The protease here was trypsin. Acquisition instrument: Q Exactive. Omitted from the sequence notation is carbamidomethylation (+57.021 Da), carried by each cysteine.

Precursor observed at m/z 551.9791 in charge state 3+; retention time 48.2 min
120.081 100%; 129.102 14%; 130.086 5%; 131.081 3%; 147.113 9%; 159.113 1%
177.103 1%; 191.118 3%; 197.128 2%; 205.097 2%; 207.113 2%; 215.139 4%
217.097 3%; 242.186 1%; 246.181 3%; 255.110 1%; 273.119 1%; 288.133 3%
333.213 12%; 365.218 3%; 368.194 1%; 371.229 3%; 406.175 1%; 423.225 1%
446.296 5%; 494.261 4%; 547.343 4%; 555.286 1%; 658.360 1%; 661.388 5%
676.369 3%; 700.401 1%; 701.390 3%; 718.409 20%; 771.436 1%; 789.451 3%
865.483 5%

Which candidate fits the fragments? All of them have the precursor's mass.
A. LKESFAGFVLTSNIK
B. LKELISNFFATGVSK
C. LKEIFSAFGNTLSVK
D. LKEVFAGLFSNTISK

LKEIFSAFGNTLSVK, choice C.

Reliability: 99%
Interpreted peaks:
120.081,Imm-F
718.409,b6+
129.102,y1-H2O+
333.213,y3+
147.113,y1+
865.483,y8+
130.086,y1-NH3+
446.296,y4+
661.388,y6+
215.139,y4-NH3++
547.343,y5+
246.181,y2+
701.390,b6-NH3+
789.451,b7+
371.229,b3+
205.097,internal FG
177.103,internal FG-CO
273.119,internal GNT
700.401,b6-H2O+
255.110,internal GNT-H2O
242.186,b2+
771.436,b7-H2O+